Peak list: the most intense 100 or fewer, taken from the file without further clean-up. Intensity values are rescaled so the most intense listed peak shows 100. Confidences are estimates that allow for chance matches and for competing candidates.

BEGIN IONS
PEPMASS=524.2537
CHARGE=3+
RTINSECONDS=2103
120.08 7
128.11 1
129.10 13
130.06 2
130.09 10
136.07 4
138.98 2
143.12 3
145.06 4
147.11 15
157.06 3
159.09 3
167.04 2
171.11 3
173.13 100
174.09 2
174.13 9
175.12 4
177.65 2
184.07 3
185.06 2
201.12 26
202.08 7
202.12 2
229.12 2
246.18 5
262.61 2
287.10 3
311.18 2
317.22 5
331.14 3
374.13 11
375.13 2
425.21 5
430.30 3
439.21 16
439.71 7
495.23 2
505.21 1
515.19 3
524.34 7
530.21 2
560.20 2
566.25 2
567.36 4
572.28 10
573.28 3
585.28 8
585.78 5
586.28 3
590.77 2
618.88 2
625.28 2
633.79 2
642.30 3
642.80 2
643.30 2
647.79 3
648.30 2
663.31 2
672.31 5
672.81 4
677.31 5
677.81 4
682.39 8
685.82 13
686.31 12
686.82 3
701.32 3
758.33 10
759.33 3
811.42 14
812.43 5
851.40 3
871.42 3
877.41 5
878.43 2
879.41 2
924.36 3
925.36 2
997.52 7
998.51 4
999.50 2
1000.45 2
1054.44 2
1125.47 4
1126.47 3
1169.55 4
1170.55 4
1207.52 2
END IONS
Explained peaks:
147.11,y1 +K
246.18,y2 +V
317.22,y3 +A
430.30,y4 +L
567.36,y5 +H
682.39,y6 +D
811.42,y7 +E
1169.55,y9 +D(cam)W
585.28,y9++
642.30,y10++ +N
685.82,y11++ +S
201.12,b2 +SL
129.10,y1-H2O
130.09,y1-NH3
633.79,y10-NH3++
677.31,y11-NH3++
173.13,a2
143.12,AV-CO internal
171.11,AV internal
174.09,SN-CO internal
184.07,SN-H2O internal
202.08,SN internal
287.10,ND(cam) internal
374.13,SND(cam) internal
159.09,W immonium
174.13,a2 13C
202.12,b2 13C
375.13,SND(cam) internal 13C
585.78,y9++ 13C
586.28,y9++ 13C2
642.80,y10++ 13C
643.30,y10++ 13C2
812.43,y7 13C
1170.55,y9 13C
Assignment: SLSND(cam)WEDHLAVK - 75%; alternatively another sequence or form - 25%
Observed mass: 1569.739 Da

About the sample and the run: The specimen is from Caenorhabditis elegans. Sample conditions: material: embryos; treatment: heat stress (26 °C); extract: GFP-Trap immunoprecipitation. The digesting enzyme was trypsin. The instrument in this experiment was Orbitrap Exploris 480; ions were fragmented by HCD.